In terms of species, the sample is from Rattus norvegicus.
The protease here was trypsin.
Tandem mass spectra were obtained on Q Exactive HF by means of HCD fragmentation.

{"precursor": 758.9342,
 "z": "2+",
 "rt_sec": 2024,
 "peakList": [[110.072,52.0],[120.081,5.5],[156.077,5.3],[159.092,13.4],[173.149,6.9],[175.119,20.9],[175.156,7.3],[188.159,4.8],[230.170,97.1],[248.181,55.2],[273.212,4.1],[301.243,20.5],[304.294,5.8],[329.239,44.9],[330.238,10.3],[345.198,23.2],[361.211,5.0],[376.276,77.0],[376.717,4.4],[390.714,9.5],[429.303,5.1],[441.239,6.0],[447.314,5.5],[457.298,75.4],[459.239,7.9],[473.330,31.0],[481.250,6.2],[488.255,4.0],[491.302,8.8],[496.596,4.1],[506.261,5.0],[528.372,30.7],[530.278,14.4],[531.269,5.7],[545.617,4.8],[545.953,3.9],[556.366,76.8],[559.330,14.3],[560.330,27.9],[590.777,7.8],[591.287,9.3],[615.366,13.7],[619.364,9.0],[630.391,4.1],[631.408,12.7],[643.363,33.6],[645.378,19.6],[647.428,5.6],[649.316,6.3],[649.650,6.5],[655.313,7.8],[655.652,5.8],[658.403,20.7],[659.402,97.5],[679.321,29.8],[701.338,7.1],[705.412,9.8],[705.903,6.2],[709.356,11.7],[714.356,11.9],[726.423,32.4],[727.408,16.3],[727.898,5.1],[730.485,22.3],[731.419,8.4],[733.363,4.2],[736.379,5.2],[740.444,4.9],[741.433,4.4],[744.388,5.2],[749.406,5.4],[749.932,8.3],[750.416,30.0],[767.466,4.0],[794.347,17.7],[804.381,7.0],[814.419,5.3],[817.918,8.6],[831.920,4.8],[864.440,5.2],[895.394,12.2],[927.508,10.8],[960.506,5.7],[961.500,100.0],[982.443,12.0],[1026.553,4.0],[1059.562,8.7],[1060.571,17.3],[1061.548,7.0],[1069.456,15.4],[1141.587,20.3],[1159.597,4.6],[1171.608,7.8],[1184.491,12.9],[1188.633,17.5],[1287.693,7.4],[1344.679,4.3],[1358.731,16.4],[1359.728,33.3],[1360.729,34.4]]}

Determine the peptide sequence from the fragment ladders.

Given a precursor m/z of 758.9342 and a charge of 2+, the neutral mass equals 1515.854 Da.

y series | from C-terminus | start H2O + H+ (19.018):
y1 376.276: +357.258 = K(+229.16)
y2 491.302: +115.026 = D
y3 619.364: +128.062 = Q
y4 750.416: +131.052 = M
y5 864.440: +114.024 = N
y6 961.500: +97.060 = P
y7 1060.571: +99.071 = V
y8 1188.633: +128.062 = Q
MH+ - last y ion: 328.23 = V with the terminal +229.16

For the b series, read from the N-terminus and start from a proton (1.007):
b1 329.239: +328.232 = V with the terminal +229.16
b2 457.298: +128.059 = Q
b3 556.366: +99.068 = V
b5 767.466: +211.100 = a gap that could be N + P
b7 1026.553: +259.087 = a gap that could be C(+57.02) + V, or M + Q
b8 1141.587: +115.034 = D
Spacing between the final b ion and MH+ minus water: 357.26 = K(+229.16)

The spectrum is assigned to [TMT6plex]-VQVPNMQDK[TMT6plex], calculated mass 1515.848 Da.

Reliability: very high
Peak annotations: y6 at 961.50, whole tag at 230.17, y1 at 376.28, b3 at 556.37, b2 at 457.30, b1 at 329.24, a3 at 528.37, y4 at 750.42, a1 at 301.24, b8 at 1141.59, y8 at 1188.63, y7 at 1060.57, y3 at 619.36, y2 at 491.30, prec-H2O²⁺ at 749.93, y8-NH3 at 1171.61, y6²⁺ at 481.25, y5 at 864.44, a2 at 429.30, y4-NH3 at 733.36, b5 at 767.47, b7 at 1026.55